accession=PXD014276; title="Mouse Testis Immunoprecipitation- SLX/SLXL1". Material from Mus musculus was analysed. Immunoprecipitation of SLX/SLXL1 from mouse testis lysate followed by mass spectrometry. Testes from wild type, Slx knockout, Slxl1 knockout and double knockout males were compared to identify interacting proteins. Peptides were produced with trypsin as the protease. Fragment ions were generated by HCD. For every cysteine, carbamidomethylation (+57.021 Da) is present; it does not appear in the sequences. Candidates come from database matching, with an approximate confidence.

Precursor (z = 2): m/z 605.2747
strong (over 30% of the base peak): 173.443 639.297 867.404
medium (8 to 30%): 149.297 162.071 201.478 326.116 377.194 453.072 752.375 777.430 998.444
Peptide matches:
1. NPMDIFDMAR (confident, 99%)
Modified residues: none; Formula: C51H80N14O16S2; Theoretical neutral mass: 1208.5318 Da; Source protein: Centrosome and spindle pole associated protein 1 (Cspp1, B2RX88); Position in protein: 927-936; Protein's organism: Mus musculus; Measured neutral mass: 1208.535 Da; Order taken from the database: N1-P2, F6-D7, M8-R10
Peak annotations: y3 at 377.194; y5 at 639.297; y6 at 752.375; y7 at 867.404; y8 at 998.444; b3-17 at 326.116